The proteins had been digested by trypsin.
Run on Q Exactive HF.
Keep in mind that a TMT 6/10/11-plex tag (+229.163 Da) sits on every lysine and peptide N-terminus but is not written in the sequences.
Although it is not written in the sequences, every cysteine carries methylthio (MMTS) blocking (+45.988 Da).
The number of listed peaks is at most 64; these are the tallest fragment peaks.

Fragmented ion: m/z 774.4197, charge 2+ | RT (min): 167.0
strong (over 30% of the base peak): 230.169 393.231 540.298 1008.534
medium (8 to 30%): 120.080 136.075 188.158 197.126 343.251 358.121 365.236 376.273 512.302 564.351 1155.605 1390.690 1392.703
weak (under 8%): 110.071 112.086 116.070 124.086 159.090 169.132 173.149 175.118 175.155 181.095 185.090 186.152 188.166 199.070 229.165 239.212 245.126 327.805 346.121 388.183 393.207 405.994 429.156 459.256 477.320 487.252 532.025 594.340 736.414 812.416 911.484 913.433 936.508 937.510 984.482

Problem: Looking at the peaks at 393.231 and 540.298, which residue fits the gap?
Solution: Gap of 147.067 observed, consistent with residue mass 147.068 for phenylalanine (F).

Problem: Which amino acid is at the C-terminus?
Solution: It is lysine (K).

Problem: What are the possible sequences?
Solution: YFPVCVSTK (near certain, 99%)

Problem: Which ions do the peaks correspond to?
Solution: 230.17 = intact tag; 393.23 = b1; 540.30 = b2; 1008.53 = y7; 136.08 = Imm-Y; 365.24 = a1; 376.27 = y1; 1155.61 = y8; 512.30 = a2; 564.35 = y3; 120.08 = Imm-F; 197.13 = int. PV; 169.13 = int. PV-CO; 477.32 = y2; 736.41 = b4; 911.48 = y6; 984.48 = b6; 812.42 = y5; 346.12 = int. PVC; 245.13 = int. FP

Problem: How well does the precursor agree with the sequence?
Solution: The mass error is -2.9 ppm, as the calculated m/z is 774.4219.

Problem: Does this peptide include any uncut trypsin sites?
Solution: Zero.